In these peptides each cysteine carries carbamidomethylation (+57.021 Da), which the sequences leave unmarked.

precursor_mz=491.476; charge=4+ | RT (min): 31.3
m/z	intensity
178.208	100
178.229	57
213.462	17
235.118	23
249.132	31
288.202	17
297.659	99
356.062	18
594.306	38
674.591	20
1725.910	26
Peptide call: AHHK(+114.04)YSETDADPHNAR (prob. 0.60); alternatively something else (prob. 0.40)
Precursor neutral mass: 1961.875 Da
Explained peaks:
y4++: 249.132
y5++: 297.659
y5: 594.306

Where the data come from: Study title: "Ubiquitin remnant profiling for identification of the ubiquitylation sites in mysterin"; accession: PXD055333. Organism(s): Homo sapiens. The sample: strain: HEK293T; material: cells; genotype: mysterin wild type overexpression; extract: K-ε-GG ubiquitin remnant peptide enrichment. Proteins were digested with trypsin. MS instrument: Orbitrap Fusion Lumos | fragmentation: HCD.